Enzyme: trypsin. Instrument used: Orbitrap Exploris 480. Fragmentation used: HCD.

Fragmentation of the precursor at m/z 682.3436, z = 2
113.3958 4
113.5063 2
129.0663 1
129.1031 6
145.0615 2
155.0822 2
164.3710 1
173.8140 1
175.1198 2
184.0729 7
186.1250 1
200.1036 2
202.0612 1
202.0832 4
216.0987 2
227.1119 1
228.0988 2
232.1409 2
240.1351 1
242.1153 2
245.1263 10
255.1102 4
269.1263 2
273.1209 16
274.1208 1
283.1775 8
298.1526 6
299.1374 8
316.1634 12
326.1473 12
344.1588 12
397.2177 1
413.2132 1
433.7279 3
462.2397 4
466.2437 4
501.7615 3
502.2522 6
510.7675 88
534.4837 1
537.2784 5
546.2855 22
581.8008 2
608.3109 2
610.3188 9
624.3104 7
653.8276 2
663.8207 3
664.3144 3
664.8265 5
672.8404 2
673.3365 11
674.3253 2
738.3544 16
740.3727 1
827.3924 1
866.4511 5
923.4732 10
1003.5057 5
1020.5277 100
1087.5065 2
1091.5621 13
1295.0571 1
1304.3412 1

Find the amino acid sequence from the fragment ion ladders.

Precursor m/z 682.3436, charge 2+, neutral mass 1362.673 Da.

y ions in order from the C-terminus, measured from water plus a proton (19.018):
y1 175.1198: +156.1020 = R
y2 232.1409: +57.0211 = G
y4 466.2437: +234.1028 = a gap (could be A + Y, or F + S, or H + P, in either order)
y5 537.2784: +71.0347 = A
y6 624.3104: +87.0320 = S
y7 738.3544: +114.0440 = N
y8 866.4511: +128.0967 = K
y9 923.4732: +57.0221 = G
y10 1020.5277: +97.0545 = P
y11 1091.5621: +71.0344 = A
Mass difference, last y ion to MH+: 272.12 = residues not identified by this step

b ions in order from the N-terminus, measured from a proton (1.007):
b2 145.0615: +144.0542 = a gap (could be G + S, in either order)
b3 202.0832: +57.0217 = G
b4 273.1209: +71.0377 = A
b5 344.1588: +71.0379 = A
b(n) 740.3727: +396.2139 = residues not identified by this step

These singly charged ions give only part of the sequence: {144.0542}GAAPGKNSA{234.1028}GR.

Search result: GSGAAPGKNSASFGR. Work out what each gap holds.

144.0542 Da is GS, whose residues add up to 144.053.
234.1028 Da is SF, whose residues add up to 234.100.
Whole peptide: calculated 1362.664 Da, measured 1362.673.

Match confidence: high
Peak assignments:
175.1198,y1
232.1409,y2
466.2437,y4
537.2784,y5
624.3104,y6
738.3544,y7
866.4511,y8
433.7279,y8²⁺
923.4732,y9
462.2397,y9²⁺
1020.5277,y10
510.7675,y10²⁺
1091.5621,y11
546.2855,y11²⁺
581.8008,y12²⁺
610.3188,y13²⁺
653.8276,y14²⁺
145.0615,b2
202.0832,b3
273.1209,b4
344.1588,b5
740.3727,b9
1003.5057,y10-NH3
501.7615,y10-H2O²⁺
502.2522,y10-NH3²⁺
184.0729,b3-H2O
255.1102,b4-H2O
326.1473,b5-H2O
608.3109,b8-H2O
245.1263,a4
316.1634,a5
673.3365,prec-H2O²⁺
129.0663,internal GA
155.0822,internal PG
186.1250,internal GK
200.1036,internal GAA
216.0987,internal SGA
240.1351,internal AAP
283.1775,internal PGK
397.2177,internal PGKN